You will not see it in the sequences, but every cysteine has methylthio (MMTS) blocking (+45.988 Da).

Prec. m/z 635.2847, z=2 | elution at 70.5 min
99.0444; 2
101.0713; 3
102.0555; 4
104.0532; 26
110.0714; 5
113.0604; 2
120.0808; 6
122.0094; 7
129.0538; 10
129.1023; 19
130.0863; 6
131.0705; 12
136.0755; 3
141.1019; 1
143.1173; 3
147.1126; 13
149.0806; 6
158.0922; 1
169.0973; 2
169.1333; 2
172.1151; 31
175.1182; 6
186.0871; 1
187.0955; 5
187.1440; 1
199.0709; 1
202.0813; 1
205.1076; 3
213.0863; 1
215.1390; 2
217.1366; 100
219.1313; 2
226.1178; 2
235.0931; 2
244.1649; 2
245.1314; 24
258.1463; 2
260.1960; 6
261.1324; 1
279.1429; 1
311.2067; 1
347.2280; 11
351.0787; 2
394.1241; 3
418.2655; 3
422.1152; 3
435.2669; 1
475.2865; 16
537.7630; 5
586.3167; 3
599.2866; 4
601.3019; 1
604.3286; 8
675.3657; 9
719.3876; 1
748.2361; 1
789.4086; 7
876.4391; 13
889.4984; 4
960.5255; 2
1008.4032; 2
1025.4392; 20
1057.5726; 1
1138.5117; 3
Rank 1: MLCSNAEGASLK - very high
Molecular formula: C50H88N14O18S3; Precursor mass error: -1.2 ppm; Intensity explained: 67%; Bond coverage: 11 of 11; Species: Homo sapiens; Order taken from the database: none
Peak labels: 147.11 y1, 260.20 y2, 347.23 y3, 418.27 y4, 475.29 y5, 604.33 y6, 675.37 y7, 789.41 y8, 876.44 y9, 1025.44 y10, 1138.51 y11, 245.13 b2, 394.12 b3, 129.10 y1-H2O, 130.09 y1-NH3, 586.32 y6-H2O, 1008.40 y10-NH3, 217.14 a2, 158.09 internal-NA-CO, 186.09 internal-NA, 202.08 internal-SN, 351.08 internal-CSN, 422.12 internal-CSNA, 102.06 imm. E, 104.05 imm. M

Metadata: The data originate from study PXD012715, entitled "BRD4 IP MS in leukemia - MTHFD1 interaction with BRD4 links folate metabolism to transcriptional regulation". The sample under study is from Homo sapiens. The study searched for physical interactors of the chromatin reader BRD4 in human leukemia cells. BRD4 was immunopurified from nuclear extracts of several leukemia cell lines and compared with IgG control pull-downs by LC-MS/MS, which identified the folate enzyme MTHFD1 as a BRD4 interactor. Sample conditions: material: nuclear extract of leukemia cells; extract: BRD4 immunopurification, on-bead digest. Protease: trypsin. Instrument = Q Exactive; fragmentation = HCD.